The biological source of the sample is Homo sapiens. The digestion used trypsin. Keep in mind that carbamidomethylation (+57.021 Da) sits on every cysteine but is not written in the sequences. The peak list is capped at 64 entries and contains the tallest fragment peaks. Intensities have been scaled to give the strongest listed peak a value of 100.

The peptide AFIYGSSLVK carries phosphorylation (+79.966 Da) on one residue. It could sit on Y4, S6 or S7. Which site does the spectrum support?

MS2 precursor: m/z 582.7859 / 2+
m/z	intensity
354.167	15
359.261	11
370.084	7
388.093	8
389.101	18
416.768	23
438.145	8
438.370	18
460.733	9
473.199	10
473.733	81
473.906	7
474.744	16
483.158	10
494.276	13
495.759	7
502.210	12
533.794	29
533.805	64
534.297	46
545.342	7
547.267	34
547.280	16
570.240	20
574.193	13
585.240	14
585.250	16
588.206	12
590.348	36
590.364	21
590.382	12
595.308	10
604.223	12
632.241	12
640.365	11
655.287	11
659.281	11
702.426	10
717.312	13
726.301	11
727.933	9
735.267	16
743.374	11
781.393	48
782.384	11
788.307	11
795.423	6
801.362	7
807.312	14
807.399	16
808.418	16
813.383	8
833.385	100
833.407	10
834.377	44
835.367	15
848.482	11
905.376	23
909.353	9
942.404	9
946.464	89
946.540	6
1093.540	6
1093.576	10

The observation of y6 at 590.348 and b5 at 632.241 is consistent with Y4 and inconsistent with S6. A fit to y6 at 590.348 and b5 at 632.241 is obtained with Y4 and not with S7. Assigned site Y4: AFIY[Phospho]GSSLVK.

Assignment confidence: 90%
Peak annotations: y3 = 359.261, y6 = 590.348, y7 = 833.385, y8 = 946.464, y8++ = 473.733, y9 = 1093.540, y9++ = 547.267, b5 = 632.241, b7-H2O = 788.307, prec-H3PO4++ = 533.805